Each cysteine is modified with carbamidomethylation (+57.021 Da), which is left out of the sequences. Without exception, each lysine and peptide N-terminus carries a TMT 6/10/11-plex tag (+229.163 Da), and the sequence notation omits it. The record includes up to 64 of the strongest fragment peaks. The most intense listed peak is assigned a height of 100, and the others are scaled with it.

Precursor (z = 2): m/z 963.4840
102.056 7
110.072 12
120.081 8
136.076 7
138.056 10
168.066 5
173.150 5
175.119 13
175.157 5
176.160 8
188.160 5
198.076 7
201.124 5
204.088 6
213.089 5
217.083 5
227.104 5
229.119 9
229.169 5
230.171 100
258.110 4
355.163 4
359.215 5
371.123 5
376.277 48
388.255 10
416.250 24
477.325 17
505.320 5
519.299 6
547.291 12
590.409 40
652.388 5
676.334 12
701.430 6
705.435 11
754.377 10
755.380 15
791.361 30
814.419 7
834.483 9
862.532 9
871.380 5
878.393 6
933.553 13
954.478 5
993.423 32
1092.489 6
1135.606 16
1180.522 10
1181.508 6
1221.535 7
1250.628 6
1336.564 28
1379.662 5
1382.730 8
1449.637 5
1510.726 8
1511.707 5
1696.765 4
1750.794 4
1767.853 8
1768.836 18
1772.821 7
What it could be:
#1 WMEDSDVEDLTK: 99%
Modified residues: only the fixed ones
Elemental formula: C78[13C]8H134N16[15N]2O29S
Error: +2.1 ppm
Share of listed intensity explained: 65%
Backbone bonds with an ion: 11 of 11
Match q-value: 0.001
Protein: Legumain (LGMN, Q99538)
Protein positions: 237-248
Organism: Homo sapiens
Neutral mass: 1924.953 Da
Specificity: one end was not made by the enzyme
Stretches of unproven order: none
Ion assignments:
imm(E): 102.056
int. VE-CO: 201.124
int. VE: 229.119
whole tag: 230.171
y(1): 376.277
a(1): 388.255
b(1): 416.250
y(2): 477.325
a(2): 519.299
b(2): 547.291
y(3): 590.409
b(3): 676.334
y(4): 705.435
b(4): 791.361
y(5): 834.483
b(5): 878.393
y(6): 933.553
precursor-H2O++: 954.478
b(6): 993.423
b(7): 1092.489
y(8): 1135.606
b(8): 1221.535
y(9): 1250.628
b(9): 1336.564
y(10): 1379.662
b(10): 1449.637
y(11): 1510.726

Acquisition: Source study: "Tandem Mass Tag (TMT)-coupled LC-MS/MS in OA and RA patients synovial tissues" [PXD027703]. Material from Homo sapiens was analysed. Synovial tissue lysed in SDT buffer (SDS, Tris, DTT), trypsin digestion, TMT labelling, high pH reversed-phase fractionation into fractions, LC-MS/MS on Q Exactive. Sample conditions: run type: fraction series; material: synovial tissue; mixed groups: rheumatoid arthritis pools and osteoarthritis pools; extract: high pH reversed-phase peptide fraction. Digestion: trypsin. Spectra were acquired by HCD fragmentation; the instrument was Q Exactive.